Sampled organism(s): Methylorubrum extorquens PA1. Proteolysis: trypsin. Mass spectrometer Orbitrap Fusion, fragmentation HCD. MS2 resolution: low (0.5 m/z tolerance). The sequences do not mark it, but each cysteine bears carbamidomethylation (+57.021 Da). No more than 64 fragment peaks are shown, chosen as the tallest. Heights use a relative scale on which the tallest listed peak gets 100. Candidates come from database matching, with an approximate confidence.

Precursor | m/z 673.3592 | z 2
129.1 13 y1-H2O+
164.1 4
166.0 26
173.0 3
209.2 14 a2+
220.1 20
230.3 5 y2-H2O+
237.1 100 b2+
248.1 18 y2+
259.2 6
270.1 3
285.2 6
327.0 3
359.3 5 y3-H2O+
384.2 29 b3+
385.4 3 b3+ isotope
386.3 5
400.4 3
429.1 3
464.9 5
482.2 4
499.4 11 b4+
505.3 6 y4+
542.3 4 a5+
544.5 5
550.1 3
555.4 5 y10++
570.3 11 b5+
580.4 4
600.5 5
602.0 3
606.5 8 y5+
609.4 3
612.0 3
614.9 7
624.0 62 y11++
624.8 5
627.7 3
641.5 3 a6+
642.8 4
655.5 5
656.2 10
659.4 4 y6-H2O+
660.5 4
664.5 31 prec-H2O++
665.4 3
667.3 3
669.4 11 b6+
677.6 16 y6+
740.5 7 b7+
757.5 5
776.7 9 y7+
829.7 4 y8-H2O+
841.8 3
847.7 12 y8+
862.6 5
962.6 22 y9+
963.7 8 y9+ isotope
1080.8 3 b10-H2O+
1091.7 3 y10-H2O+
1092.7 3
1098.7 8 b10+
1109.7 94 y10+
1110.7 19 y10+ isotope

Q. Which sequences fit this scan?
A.
  VHFDAVATKETK, almost certain, 99%

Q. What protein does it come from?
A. MaoC family dehydratase (KEC54_21300, A0AAX3WCD1), residues 230 to 241; it is shared, with other genes numbering 2.